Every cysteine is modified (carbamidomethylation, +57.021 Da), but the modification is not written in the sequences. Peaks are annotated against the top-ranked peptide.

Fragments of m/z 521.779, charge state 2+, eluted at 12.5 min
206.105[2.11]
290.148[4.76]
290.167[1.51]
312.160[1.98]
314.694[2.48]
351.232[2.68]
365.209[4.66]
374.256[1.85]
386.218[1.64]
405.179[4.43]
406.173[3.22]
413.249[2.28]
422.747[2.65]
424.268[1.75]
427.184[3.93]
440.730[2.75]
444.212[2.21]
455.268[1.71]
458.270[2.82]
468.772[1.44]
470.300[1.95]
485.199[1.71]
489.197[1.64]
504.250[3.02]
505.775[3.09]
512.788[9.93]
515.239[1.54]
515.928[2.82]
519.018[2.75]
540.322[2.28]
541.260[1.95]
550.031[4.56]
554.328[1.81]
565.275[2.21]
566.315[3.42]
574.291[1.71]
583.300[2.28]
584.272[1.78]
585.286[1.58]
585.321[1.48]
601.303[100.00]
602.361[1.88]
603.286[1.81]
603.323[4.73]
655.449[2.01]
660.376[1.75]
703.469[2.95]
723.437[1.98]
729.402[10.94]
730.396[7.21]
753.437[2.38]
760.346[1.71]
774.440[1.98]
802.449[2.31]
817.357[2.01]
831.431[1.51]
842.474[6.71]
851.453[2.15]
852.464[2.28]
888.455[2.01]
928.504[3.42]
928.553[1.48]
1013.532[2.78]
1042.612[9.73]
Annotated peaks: {"y5": 601.303, "y6": 729.402, "parent-H2O++": 512.788, "y7": 842.474, "y2": 290.148, "y6++": 365.209, "y3": 405.179, "y4": 504.250, "b7": 753.437, "y5-H2O": 583.300, "int PVD": 312.160, "y5-NH3": 584.272, "b4-H2O": 424.268}
Top candidate: EALKPVDDR [very strong]
Elemental formula: C44H75N13O16; Calculated monoisotopic mass: 1041.5455 Da; Explained intensity: 54%; Precursor neutral mass: 1041.543 Da; Order not shown by the fragments: E1-A2, D8-R9

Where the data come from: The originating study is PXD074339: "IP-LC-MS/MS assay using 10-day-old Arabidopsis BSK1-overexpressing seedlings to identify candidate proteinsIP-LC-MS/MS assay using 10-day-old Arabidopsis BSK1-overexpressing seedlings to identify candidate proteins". The biological material was derived from Arabidopsis thaliana. Sample details: material: seedlings; time: 10 days; extract: anti-GFP immunoprecipitation. Cleaved with trypsin. MS/MS on timsTOF Pro, fragmentation by CID.